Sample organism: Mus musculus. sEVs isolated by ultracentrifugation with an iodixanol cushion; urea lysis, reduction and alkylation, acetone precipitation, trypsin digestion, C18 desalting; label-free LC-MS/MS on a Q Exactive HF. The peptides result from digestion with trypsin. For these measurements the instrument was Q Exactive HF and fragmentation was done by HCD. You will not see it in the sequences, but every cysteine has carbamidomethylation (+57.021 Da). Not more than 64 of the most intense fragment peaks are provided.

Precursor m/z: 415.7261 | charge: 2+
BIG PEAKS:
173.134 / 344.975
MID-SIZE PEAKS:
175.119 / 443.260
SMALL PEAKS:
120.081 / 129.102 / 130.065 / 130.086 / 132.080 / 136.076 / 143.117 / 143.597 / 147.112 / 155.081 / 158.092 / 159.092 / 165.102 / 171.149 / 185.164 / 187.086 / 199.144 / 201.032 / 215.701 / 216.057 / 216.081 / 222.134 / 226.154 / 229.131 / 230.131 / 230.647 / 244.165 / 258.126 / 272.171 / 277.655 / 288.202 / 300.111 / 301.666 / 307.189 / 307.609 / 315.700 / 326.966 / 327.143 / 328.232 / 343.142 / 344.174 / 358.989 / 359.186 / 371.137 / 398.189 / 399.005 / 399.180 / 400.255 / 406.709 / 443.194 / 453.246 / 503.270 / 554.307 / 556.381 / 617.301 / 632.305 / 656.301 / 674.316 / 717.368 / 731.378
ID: VVEMQPK [leaning]
Observed mass: 829.438 Da
Identified fragments: 129.102 = y1-H2O, 130.086 = y1-NH3, 147.112 = y1, 171.149 = a2, 199.144 = b2, 226.154 = y2-H2O, 244.165 = y2, 632.305 = y5, 731.378 = y6